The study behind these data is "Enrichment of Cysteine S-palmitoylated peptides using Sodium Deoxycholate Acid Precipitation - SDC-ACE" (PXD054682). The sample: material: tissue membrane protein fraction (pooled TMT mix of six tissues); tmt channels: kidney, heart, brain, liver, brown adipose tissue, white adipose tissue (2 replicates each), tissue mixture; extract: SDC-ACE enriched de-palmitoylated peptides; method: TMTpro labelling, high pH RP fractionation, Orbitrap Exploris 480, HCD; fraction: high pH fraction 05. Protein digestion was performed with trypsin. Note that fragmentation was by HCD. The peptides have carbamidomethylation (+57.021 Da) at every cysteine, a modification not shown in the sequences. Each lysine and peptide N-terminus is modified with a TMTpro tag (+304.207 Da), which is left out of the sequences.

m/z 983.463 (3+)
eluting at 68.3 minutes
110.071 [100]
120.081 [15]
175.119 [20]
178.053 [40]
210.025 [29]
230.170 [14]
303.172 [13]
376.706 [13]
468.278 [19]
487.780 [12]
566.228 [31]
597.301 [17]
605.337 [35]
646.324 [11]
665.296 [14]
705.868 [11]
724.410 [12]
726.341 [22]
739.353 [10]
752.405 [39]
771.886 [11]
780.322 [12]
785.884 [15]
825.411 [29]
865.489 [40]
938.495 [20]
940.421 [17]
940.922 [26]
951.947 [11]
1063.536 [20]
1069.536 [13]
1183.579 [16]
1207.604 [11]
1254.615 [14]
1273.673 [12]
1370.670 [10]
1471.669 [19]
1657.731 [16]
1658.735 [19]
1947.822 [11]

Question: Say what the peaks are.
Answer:
110.071	immonium H
120.081	immonium F
175.119	y1
303.172	b2++
376.706	b3++
468.278	b1
597.301	y5
605.337	b2
646.324	b8++
724.410	a3
726.341	y6
739.353	b10++
752.405	b3
825.411	y7
865.489	b4
938.495	y8
940.421	b14++
940.922	b14++ isotope
1069.536	y9
1183.579	y10
1254.615	y11
1471.669	y13
1657.731	y15
1658.735	y15 isotope

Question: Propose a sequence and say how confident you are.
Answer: YHFLHSSDGEGCANMLVEYSTAR - 99%